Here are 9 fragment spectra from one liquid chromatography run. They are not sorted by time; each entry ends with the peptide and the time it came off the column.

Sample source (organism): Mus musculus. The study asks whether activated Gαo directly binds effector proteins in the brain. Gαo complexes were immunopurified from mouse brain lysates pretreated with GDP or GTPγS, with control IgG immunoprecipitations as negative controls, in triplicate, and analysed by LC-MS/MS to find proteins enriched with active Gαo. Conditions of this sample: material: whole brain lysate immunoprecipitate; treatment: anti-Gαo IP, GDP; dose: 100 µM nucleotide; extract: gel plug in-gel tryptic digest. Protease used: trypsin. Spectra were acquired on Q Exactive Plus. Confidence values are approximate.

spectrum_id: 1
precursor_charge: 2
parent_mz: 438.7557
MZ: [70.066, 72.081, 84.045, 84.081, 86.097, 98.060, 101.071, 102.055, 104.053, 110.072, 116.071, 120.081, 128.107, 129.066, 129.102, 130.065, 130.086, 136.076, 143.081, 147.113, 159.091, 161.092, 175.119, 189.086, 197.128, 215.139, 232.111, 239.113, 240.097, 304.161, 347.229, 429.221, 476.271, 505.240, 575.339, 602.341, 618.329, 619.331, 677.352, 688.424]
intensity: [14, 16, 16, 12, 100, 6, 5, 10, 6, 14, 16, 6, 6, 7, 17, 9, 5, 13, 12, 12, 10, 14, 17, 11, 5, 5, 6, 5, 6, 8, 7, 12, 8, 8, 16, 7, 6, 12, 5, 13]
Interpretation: STLVESLK, probability 0.99
Ions assigned:
ion	m/z
imm. V	72.081
imm. E-H2O	84.045
imm. K-NH3	84.081
imm. L/I	86.097
imm. E	102.055
y1-H2O	129.102
y1-NH3	130.086
y1	147.113
a2	161.092
b2	189.086
internal TL-H2O	197.128
internal TL	215.139
y3	347.229
y4	476.271
y5	575.339
y6	688.424
Eluted at 65.3 min

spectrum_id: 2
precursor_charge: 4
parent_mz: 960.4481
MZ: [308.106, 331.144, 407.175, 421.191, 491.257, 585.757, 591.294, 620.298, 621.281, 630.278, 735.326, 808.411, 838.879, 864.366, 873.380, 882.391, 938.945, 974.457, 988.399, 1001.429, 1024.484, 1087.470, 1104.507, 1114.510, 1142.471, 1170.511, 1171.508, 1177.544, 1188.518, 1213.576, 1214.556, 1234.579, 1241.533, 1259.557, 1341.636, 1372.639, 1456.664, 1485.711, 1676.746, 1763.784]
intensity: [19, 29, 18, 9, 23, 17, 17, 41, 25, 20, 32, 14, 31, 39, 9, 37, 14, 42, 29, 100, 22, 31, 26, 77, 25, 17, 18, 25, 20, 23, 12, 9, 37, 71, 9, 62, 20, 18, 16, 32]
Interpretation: WIHC(+57.02)FEDVTAIIFC(+57.02)VALSGYDQVLHEDETTNR, probability 0.99
Ions assigned:
ion	m/z
internal C(+57.02)F	308.106
internal C(+57.02)VA	331.144
internal FC(+57.02)V	407.175
internal IFC(+57.02)	421.191
y4	491.257
b9-H2O²⁺	585.757
y5	620.298
b10-H2O²⁺	621.281
b10²⁺	630.278
y6	735.326
y14²⁺	838.879
y7	864.366
b6	873.380
y15²⁺	882.391
y16²⁺	938.945
y17²⁺	974.457
b7	988.399
y8	1001.429
b8	1087.470
y9	1114.510
b9-H2O	1170.511
b9-H2O M+1	1171.508
y20²⁺	1177.544
b9	1188.518
y10	1213.576
b10-H2O	1241.533
b10	1259.557
y11	1341.636
b11	1372.639
y12	1456.664
b12	1485.711
y14	1676.746
y15	1763.784
Eluted at 174.6 min

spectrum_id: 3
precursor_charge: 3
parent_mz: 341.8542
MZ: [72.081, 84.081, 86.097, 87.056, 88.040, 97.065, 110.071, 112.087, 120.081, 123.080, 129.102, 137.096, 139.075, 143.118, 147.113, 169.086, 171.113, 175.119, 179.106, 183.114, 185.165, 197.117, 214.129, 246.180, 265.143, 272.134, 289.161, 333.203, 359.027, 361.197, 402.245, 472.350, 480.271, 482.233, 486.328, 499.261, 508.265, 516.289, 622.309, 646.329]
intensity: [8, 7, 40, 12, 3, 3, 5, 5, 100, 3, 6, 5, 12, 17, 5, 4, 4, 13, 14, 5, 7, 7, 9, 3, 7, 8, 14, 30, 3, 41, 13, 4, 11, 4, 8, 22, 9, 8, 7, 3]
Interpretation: RGFFNLNR, probability 0.99
Ions assigned:
ion	m/z
imm. L/I	86.097
imm. N	87.056
imm. R-NH3	112.087
imm. F	120.081
y1	175.119
b2	214.129
y2-NH3	272.134
y2	289.161
a3	333.203
b3	361.197
y3	402.245
a4	480.271
y4-NH3	499.261
b4	508.265
y4	516.289
b5	622.309
y5-NH3	646.329
Eluted at 80.6 min

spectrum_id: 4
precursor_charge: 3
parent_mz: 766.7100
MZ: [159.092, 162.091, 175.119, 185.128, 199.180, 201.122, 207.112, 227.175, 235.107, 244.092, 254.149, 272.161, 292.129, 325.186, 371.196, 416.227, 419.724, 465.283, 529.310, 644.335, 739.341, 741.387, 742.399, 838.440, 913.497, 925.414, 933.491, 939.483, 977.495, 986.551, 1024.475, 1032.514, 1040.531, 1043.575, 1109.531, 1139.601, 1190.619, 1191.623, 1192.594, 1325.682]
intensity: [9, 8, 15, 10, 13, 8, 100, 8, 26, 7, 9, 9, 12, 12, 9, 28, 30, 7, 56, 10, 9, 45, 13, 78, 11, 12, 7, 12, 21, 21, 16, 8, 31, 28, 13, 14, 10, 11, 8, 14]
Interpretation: SFGSGTELGHWVTTPPDIPGSR, probability 0.99
Ions assigned:
ion	m/z
imm. W	159.092
y1	175.119
internal VT	201.122
a2	207.112
b2	235.107
b3	292.129
y7²⁺	371.196
y4	416.227
y8²⁺	419.724
y5	529.310
y6	644.335
y7	741.387
y8	838.440
y9	939.483
y20²⁺	1032.514
y10	1040.531
y11	1139.601
y12	1325.682
Eluted at 128.6 min

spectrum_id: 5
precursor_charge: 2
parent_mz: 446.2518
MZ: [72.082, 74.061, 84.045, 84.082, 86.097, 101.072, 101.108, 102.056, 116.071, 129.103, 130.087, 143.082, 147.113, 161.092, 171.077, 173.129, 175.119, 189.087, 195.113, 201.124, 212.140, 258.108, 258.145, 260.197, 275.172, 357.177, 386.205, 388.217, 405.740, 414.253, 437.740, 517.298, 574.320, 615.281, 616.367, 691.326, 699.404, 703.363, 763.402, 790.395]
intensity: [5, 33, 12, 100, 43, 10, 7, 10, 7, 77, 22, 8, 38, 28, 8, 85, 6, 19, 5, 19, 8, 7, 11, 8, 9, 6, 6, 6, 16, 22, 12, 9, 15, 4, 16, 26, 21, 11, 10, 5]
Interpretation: KM(+15.99)VEQLK, probability 0.99
Ions assigned:
ion	m/z
imm. V	72.082
imm. E-H2O	84.045
imm. K-NH3	84.082
imm. L/I	86.097
imm. Q	101.072
a1	101.108
imm. E	102.056
y1-H2O	129.103
y1-NH3	130.087
y1	147.113
b2-CH4SO	212.140
y2	260.197
internal VEQ	357.177
parent-CH4SO²⁺	414.253
parent-NH3²⁺	437.740
y4	517.298
b5-NH3	615.281
y5	616.367
y6-CH4SO	699.404
y6	763.402
Eluted at 21.8 min

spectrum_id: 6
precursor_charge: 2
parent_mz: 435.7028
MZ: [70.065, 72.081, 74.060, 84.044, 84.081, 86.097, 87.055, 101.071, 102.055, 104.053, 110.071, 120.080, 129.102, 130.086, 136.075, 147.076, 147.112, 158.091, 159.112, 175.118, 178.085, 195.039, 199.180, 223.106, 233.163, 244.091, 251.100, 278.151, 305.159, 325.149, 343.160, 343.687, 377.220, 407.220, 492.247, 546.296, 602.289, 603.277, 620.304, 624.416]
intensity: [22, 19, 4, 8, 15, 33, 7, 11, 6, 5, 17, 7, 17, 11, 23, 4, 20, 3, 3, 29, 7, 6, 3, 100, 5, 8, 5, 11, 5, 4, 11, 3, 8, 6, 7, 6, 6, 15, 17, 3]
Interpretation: SYQDVMK, probability 0.99
Ions assigned:
ion	m/z
imm. V	72.081
imm. Q-NH3	84.044
imm. K-NH3	84.081
imm. Q	101.071
imm. M	104.053
y1-H2O	129.102
y1-NH3	130.086
imm. Y	136.075
y1	147.112
a2	223.106
internal QD	244.091
b2	251.100
y2	278.151
internal QDV	343.160
y3	377.220
y4	492.247
y5-H2O	602.289
y5-NH3	603.277
y5	620.304
Eluted at 44.5 min

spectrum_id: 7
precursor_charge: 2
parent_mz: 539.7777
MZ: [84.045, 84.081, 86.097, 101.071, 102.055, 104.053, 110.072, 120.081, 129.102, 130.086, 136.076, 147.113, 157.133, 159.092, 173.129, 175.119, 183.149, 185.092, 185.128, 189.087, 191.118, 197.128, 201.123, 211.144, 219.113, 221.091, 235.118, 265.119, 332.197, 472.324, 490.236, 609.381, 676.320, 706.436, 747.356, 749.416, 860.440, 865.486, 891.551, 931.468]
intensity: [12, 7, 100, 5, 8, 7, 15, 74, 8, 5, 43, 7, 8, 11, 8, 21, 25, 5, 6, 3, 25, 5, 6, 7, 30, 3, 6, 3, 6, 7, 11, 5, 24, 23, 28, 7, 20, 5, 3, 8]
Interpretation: FALAWWER, probability 0.99
Ions assigned:
ion	m/z
imm. E-H2O	84.045
imm. L/I	86.097
imm. E	102.055
imm. F	120.081
internal AL-CO	157.133
imm. W	159.092
y1	175.119
internal AL	185.128
a2	191.118
b2	219.113
b3	332.197
y3	490.236
y4	676.320
y5	747.356
y6	860.440
Eluted at 141.2 min

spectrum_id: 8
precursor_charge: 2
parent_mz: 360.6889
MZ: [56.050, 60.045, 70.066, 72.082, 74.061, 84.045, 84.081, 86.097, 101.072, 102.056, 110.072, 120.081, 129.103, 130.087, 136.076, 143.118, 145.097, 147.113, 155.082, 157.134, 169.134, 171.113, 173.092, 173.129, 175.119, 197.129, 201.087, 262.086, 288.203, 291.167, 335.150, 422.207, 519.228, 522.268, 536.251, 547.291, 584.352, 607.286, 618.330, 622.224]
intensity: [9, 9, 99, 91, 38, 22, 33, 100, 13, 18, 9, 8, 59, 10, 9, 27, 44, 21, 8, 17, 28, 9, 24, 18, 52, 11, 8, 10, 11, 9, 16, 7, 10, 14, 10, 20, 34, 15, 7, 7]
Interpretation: LANMGSK, probability 0.99
Ions assigned:
ion	m/z
imm. S	60.045
imm. K-NH3	84.081
imm. L/I	86.097
y1-H2O	129.103
y1-NH3	130.087
y1	147.113
a2	157.134
y3	291.167
y4	422.207
y5-NH3	519.228
y5	536.251
y6	607.286
Eluted at 24.1 min

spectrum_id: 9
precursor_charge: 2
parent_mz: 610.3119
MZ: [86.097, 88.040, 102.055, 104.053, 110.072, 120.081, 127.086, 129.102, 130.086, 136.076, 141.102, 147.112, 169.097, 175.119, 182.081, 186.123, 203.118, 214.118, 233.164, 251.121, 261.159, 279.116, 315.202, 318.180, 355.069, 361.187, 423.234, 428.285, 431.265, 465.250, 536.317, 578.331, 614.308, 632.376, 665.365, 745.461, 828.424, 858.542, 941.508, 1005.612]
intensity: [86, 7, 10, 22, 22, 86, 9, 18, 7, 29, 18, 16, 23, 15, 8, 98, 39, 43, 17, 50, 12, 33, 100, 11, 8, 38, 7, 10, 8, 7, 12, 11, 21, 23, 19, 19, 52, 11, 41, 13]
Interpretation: FMIYELFTR, probability 0.99
Ions assigned:
ion	m/z
imm. L/I	86.097
imm. E	102.055
imm. M	104.053
imm. F	120.081
imm. Y	136.076
y1	175.119
internal LF-CO	233.164
a2	251.121
internal LF	261.159
b2	279.116
y3	423.234
y4	536.317
y5	665.365
y6	828.424
y7	941.508
Eluted at 158.4 min